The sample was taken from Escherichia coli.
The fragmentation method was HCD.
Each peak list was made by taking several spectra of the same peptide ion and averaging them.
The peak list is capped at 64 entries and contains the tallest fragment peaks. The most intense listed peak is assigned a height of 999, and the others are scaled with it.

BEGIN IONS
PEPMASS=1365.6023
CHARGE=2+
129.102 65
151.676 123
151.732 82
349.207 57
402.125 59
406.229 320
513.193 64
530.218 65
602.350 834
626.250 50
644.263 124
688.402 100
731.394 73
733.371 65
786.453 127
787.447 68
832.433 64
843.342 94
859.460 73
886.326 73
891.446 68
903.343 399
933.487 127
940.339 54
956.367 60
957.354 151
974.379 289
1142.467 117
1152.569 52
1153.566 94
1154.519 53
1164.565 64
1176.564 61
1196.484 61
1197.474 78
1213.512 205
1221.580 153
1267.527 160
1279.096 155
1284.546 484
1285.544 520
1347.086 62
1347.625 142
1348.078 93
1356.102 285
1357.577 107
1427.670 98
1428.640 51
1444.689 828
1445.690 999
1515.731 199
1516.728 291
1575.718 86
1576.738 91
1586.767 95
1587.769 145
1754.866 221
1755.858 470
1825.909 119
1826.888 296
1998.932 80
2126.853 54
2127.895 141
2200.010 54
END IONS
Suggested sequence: GDDNKNSGDAPAAAPGN(deam)N(deam)ETTEPVGTTK, toss-up, 60% / GDDNKN(deam)SGDAPAAAPGN(deam)NETTEPVGTTK, long shot, 30%
From protein: Intermembrane phospholipid transport system binding protein MlaD (mlaD, P64604); Protein positions: 156-183; Organism: Escherichia coli
Fragment ions for the first candidate:
mz,ion
129.102,y1-H2O
349.207,y3
402.125,b4
406.229,y4
513.193,b5-NH3
530.218,b5
602.350,y6
626.250,b6-H2O
644.263,b6
731.394,y7
832.433,y8
903.343,b9
933.487,y9
956.367,b10-H2O
957.354,b10-NH3
974.379,b10
1142.467,b12
1196.484,b13-NH3
1197.474,b13-NH3 isotope
1213.512,b13
1267.527,b14-NH3
1284.546,b14
1285.544,b14 isotope
1428.640,y14-H2O